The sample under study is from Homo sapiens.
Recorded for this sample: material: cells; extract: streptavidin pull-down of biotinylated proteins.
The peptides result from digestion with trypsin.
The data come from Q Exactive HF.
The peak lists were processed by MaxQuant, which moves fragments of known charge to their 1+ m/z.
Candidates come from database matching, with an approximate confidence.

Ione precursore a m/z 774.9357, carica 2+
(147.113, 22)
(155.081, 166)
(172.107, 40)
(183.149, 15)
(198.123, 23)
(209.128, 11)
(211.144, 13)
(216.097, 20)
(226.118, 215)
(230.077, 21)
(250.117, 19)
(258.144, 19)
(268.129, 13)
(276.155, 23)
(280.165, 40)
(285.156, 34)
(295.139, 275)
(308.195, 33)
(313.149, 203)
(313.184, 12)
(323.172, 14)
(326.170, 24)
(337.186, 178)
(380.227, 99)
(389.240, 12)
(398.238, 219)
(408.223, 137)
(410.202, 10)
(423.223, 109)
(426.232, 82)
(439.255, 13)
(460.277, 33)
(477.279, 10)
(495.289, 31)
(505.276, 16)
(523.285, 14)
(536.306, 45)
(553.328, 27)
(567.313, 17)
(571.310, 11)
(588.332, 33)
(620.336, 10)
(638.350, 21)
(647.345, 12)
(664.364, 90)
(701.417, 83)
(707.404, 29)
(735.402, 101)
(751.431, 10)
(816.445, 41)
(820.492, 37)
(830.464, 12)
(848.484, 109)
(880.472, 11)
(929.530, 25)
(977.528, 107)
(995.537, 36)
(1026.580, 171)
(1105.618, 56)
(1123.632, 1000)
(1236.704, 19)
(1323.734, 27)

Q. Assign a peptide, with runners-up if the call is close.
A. PGASLPPLDLQALEK
ID confidence: very strong
Could also be: none close

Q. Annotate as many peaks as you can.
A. y1+ (147.113) | b2+ (155.081) | int(LP-CO) (183.149) | a3+ (198.123) | int(LP) (211.144) | int(GAS) (216.097) | b3+ (226.118) | y2-H2O+ (258.144) | y2+ (276.155) | a4+ (285.156) | b4-H2O+ (295.139) | int(LPP) (308.195) | b4+ (313.149) | int(LQA) (313.184) | int(PLD) (326.170) | y3+ (389.240) | a5+ (398.238) | b5-H2O+ (408.223) | int(PPLD) (423.223) | b5+ (426.232) | int(PLDL) (439.255) | y4+ (460.277) | a6+ (495.289) | b6-H2O+ (505.276) | b6+ (523.285) | int(PPLDL) (536.306) | int(PLDLQ) (567.313) | y5-NH3+ (571.310) | y5+ (588.332) | b7+ (620.336) | int(PLDLQA) (638.350) | int(PPLDLQ) (664.364) | y6+ (701.417) | y7+ (816.445) | y8+ (929.530) | y9+ (1026.580) | y10-H2O+ (1105.618) | y10+ (1123.632) | y11+ (1236.704) | y12+ (1323.734)

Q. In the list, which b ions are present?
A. b2, b3, b4, b5, b6 and b7.